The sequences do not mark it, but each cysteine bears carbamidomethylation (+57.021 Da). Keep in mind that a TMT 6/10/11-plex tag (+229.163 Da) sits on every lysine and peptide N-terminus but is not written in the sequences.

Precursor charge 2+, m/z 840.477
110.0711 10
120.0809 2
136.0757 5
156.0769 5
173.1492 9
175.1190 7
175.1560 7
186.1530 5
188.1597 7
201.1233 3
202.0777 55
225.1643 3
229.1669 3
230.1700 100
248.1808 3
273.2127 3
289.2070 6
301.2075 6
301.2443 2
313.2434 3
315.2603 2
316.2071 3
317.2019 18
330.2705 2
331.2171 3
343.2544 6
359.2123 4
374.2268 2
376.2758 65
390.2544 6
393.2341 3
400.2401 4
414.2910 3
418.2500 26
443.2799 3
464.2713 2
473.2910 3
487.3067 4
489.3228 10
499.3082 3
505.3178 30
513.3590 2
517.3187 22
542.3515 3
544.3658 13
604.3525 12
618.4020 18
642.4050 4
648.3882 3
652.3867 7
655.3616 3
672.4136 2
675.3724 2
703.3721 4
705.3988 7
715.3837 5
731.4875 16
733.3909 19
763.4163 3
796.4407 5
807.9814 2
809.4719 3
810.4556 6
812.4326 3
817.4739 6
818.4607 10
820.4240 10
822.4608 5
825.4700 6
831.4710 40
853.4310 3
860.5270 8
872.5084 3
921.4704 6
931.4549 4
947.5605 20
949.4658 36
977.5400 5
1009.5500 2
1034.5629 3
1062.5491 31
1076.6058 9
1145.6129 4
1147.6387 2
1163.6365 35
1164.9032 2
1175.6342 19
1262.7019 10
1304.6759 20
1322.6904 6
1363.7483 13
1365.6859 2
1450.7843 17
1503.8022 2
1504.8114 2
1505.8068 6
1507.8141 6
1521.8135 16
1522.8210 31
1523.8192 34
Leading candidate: STVSESELLEK
Confidence in the match: confident, 99%
Theoretical neutral mass: 1678.9395 Da
Backbone bonds with an ion: 10 of 10
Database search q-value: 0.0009
Labelled peaks:
whole tag 230.1700
y1 376.2758
prec-H2O++ 831.4710
b7 949.4658
y8 1163.6365
b8 1062.5491
y2 505.3178
b2 418.2500
b3 517.3187
y6 947.5605
b10 1304.6759
b9 1175.6342
b5 733.3909
y3 618.4020
b1 317.2019
y4 731.4875
y10 1363.7483
b4 604.3525
y9 1262.7019
a3 489.3228
b6 820.4240
y7 1076.6058
y5 860.5270
a5 705.3988
a1 289.2070
a2 390.2544
a7 921.4704
b5-H2O 715.3837
b2-H2O 400.2401
b7-H2O 931.4549
y2-H2O 487.3067
b3-H2O 499.3082
internal-TV 201.1233
a9 1147.6387

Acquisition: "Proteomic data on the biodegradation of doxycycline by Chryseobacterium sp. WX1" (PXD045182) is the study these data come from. The specimen is from Chryseobacterium sp. P567. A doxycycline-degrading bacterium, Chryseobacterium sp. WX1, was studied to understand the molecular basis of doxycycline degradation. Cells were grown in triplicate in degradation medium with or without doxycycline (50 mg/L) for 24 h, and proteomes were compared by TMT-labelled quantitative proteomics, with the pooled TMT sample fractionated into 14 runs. Sample conditions: strain: WX1; material: cells; time: 24 h; medium: doxycycline degradation medium. Proteolysis was carried out with trypsin. Spectra from Orbitrap Exploris 480, fragmentation method HCD.